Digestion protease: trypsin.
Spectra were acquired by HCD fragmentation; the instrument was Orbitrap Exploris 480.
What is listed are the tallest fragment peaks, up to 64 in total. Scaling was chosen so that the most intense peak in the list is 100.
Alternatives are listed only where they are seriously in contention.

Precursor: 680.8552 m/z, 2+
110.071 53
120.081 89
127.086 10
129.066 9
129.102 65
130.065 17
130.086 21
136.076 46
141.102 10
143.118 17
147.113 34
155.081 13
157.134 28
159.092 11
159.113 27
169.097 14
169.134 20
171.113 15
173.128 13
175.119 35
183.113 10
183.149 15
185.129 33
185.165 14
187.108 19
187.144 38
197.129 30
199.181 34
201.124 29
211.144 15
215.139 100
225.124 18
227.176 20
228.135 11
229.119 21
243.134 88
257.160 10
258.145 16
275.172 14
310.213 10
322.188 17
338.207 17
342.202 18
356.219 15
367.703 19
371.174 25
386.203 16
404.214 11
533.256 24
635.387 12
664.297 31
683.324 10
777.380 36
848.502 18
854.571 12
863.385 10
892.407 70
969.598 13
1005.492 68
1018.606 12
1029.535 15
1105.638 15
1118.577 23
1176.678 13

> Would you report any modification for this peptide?
No, none to report.

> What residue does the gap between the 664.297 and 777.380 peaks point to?
The two peaks differ by 113.083; this matches leucine or isoleucine (L/I), residue mass 113.084.

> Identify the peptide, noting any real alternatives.
ELILDLMEEQK (prob. 99%)

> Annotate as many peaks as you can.
- y1-H2O, 129.102
- y1-NH3, 130.086
- y1, 147.113
- a2, 215.139
- b2-H2O, 225.124
- b2, 243.134
- y2-H2O, 257.160
- y2-NH3, 258.145
- y2, 275.172
- b3-H2O, 338.207
- ILD internal, 342.202
- b3, 356.219
- y3-H2O, 386.203
- y3, 404.214
- y4, 533.256
- y5, 664.297
- y6, 777.380
- y7, 892.407
- y8, 1005.492
- y9, 1118.577

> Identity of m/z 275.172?
The peak at m/z 275.172 is assigned to y2, which represents the last 2 residues (QK), charge 1+.

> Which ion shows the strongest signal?
For m/z 215.139, the assignment is a2: the first 2 residues (EL), charge 1+, minus CO.

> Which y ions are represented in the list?
y1, y2, y3, y4, y5, y6, y7, y8 and y9.

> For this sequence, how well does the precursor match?
The expected m/z is 680.8551, making the error +0.2 ppm.